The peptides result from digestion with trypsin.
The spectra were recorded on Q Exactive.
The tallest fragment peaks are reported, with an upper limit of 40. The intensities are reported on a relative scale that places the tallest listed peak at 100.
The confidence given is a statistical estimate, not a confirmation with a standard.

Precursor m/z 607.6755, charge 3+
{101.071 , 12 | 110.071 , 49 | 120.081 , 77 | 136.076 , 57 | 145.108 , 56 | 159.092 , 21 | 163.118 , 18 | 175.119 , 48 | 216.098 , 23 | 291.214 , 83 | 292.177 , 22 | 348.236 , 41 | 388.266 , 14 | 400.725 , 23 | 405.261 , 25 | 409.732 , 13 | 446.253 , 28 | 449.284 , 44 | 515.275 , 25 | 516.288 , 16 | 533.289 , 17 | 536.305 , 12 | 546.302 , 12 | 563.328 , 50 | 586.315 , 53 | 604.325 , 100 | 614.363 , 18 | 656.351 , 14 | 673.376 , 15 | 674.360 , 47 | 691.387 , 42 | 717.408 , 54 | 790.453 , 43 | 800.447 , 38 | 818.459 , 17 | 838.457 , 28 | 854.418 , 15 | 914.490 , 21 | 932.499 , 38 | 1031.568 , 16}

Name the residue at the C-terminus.
Residue: lysine (K).

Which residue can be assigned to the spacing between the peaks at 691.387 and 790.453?
With a residue mass of 99.068, valine (V) matches the gap of 99.066.

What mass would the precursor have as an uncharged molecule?
The calculation (m/z − 1.00728) × 3 returns 1820.005 Da.

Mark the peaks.
101.071 = immonium Q, 145.108 = whole tag, 216.098 = int(TN), 291.214 = y1, 348.236 = y2, 446.253 = b3, 449.284 = y3, 515.275 = b4-H2O, 533.289 = b4, 546.302 = y4-NH3, 563.328 = y4, 586.315 = b5-H2O, 604.325 = b5, 673.376 = y5-H2O, 674.360 = y5-NH3, 691.387 = y5, 717.408 = b6, 790.453 = y6, 800.447 = b7-H2O, 818.459 = b7, 914.490 = b8-H2O, 932.499 = b8, 1031.568 = b9

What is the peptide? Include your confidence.
[iTRAQ4plex]-GMLSALTNVVQNTGK[iTRAQ4plex]
How sure: 99%
Not ruled out: none